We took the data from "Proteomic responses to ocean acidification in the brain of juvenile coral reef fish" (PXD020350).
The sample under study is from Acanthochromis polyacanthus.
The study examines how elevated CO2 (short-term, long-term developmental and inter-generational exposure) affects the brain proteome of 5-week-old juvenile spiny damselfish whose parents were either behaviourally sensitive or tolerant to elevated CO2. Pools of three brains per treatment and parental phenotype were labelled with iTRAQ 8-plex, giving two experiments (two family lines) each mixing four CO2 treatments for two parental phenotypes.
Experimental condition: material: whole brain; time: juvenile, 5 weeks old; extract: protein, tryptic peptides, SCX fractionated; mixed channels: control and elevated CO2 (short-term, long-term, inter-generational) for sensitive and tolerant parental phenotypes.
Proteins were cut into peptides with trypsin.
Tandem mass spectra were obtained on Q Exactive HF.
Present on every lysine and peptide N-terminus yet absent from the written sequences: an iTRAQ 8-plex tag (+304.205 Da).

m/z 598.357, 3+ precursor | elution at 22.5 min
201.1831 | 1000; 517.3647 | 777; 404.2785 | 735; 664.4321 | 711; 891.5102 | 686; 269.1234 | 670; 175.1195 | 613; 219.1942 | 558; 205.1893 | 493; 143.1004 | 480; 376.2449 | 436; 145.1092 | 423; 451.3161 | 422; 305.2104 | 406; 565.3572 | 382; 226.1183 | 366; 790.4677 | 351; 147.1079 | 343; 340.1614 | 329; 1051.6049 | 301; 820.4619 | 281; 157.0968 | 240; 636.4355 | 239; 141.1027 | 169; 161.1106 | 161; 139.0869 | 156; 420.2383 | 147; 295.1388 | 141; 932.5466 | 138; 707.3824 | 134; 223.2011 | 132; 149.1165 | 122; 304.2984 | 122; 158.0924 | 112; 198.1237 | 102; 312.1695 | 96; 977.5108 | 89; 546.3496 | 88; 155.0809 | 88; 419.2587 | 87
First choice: VLFPGNAPQNK
Confidence in the match: 99%
Other candidates: none
Modifications: only the fixed ones; Molecular formula: C68[13C]14H133N21[15N]2O21; Calculated monoisotopic mass: 1792.0457 Da; Matched intensity: 39%; Backbone bonds with an ion: 7 of 10; Observed mass: 1792.049 Da; Order not shown by the fragments: P4-N6, P8-Q9
Ion assignments:
269.12,internal-PGN
305.21,tag ion
340.16,internal-PQN
404.28,b1
451.32,y1
517.36,b2
565.36,y2
636.44,a3
664.43,b3
790.47,y4
932.55,b6